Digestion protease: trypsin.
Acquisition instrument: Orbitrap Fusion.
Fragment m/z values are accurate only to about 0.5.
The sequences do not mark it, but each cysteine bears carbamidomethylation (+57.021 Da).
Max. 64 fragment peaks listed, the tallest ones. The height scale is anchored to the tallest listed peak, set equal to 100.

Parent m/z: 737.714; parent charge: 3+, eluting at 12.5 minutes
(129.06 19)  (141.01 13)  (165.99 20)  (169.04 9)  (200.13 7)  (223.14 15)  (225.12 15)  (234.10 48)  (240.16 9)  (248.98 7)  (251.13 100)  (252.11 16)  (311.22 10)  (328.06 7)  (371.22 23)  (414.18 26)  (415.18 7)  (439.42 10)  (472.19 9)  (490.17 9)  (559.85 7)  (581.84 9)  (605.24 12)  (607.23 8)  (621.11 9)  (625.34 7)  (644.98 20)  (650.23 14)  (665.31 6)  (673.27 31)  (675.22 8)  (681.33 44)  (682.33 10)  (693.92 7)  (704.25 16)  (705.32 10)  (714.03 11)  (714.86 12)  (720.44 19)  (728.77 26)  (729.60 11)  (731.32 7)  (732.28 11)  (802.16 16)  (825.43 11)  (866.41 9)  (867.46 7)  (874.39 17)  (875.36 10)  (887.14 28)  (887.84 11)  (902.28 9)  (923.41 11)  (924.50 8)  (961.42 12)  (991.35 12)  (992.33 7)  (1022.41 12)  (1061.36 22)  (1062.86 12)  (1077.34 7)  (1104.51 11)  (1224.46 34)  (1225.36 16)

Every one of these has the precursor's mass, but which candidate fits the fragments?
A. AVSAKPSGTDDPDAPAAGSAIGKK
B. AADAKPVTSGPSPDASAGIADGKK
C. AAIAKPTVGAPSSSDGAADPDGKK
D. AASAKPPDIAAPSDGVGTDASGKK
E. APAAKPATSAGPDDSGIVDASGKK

Candidate E: APAAKPATSAGPDDSGIVDASGKK. Matched b and y fragment ions: 5 for A, 1 for B, 0 for C, 6 for D and 17 for E.

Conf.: firm, 99%
Marked peaks:
673.27 → y14++
887.14 → y19++
644.98 → y13++
129.06 → y1-H2O
874.39 → y9
704.25 → y7
141.01 → a2
605.24 → y6
1022.41 → y22++
961.42 → y10
923.41 → b11
887.84 → b20-H2O++
311.22 → b4
875.36 → y9 isotope
240.16 → b3
169.04 → b2
866.41 → b10
490.17 → y5
472.19 → y5-H2O
924.50 → b11 isotope
607.23 → b7